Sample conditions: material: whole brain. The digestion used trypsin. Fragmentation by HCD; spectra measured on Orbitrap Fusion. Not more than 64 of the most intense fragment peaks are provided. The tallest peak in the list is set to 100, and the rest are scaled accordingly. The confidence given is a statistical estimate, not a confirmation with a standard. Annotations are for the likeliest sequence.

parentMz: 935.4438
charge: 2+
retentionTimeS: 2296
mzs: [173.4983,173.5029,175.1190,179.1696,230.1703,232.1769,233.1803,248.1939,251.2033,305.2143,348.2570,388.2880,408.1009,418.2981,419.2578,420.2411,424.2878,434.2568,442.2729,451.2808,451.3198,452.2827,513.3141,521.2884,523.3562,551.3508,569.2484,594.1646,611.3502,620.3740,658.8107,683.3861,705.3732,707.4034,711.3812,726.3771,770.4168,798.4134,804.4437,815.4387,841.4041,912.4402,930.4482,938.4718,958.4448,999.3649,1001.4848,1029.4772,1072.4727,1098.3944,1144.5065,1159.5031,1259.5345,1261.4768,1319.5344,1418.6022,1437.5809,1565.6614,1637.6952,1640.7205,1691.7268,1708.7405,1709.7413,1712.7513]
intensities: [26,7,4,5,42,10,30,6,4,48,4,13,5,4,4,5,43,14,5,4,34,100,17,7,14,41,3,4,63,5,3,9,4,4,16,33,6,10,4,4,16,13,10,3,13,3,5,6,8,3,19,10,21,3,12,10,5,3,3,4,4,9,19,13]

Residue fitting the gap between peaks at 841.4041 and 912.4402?
Observed 71.0361, residue mass 71.0371, matched to alanine (A).

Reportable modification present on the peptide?
Yes, the peptide carries a TMTpro tag on the N-terminus, carbamidomethylation on C3, carbamidomethylation on C5, carbamidomethylation on C9 and a TMTpro tag on K10.

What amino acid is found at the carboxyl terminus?
K, lysine.

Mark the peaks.
| m/z | ion |
|---|---|
| 451.32 | y(1) +K(+304.21) |
| 611.35 | y(2) +C(+57.02) |
| 726.38 | y(3) +D |
| 841.40 | y(4) +D |
| 912.44 | y(5) +A |
| 1072.47 | y(6) +C(+57.02) |
| 1159.50 | y(7) +S |
| 1319.53 | y(8) +C(+57.02) |
| 1418.60 | y(9) +V |
| 452.28 | b(1) +(+304.21)-F |
| 551.35 | b(2) +V |
| 711.38 | b(3) +C(+57.02) |
| 798.41 | b(4) +S |
| 958.44 | b(5) +C(+57.02) |
| 1029.48 | b(6) +A |
| 1144.51 | b(7) +D |
| 1259.53 | b(8) +D |
| 424.29 | a(1) |
| 523.36 | a(2) |
| 683.39 | a(3) |
| 770.42 | a(4) |
| 930.45 | a(5) |
| 1001.48 | a(6) |
| 408.10 | internal C(+57.02)SC(+57.02) |
| 305.21 | whole tag |

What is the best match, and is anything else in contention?
(+304.21)-FVC(+57.02)SC(+57.02)ADDC(+57.02)K(+304.21) (confidence 0.99)

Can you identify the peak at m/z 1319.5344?
For m/z 1319.5344, the assignment is y(8): the last 8 residues (CSCADDCK), charge 1+.

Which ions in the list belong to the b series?
b1, b2, b3, b4, b5, b6, b7 and b8.